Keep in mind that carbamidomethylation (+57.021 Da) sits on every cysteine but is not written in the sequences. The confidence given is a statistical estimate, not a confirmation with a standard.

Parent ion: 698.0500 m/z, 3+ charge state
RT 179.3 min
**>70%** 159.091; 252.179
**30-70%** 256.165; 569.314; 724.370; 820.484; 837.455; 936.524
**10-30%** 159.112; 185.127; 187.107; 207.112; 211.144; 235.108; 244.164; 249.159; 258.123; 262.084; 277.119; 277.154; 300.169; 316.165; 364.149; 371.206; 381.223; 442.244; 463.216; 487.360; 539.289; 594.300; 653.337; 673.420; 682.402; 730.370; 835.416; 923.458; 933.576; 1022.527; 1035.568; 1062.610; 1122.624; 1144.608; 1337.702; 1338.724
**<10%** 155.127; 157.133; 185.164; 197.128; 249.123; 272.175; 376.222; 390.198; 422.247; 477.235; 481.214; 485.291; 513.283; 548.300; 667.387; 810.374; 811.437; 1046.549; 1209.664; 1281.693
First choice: AALWALQGGTSVVIANGTHPK isolated at M+1
Estimated probability: 0.90
Matched intensity: 39%
Bond coverage: 13 of 20
Taxon: Homo sapiens
Neutral mass: 2091.128 Da (M+1 peak)
Marked peaks:
159.091,immonium W
724.370,y7+
837.455,y8+
936.524,y9+
256.165,b3+
244.164,y2+
653.337,y6+
371.206,internal-ALW
1337.702,y14+
442.244,b4+
1122.624,y11+
539.289,y5+
381.223,y3+
811.437,b8+
513.283,b5+

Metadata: Sampled organism(s): Homo sapiens. Experimental condition: material: ectopic endometriotic stromal cells; method: SILAC spike-in standard, Q Exactive LC-MS/MS. Proteins were subjected to digestion with trypsin. Fragmentation was carried out by HCD.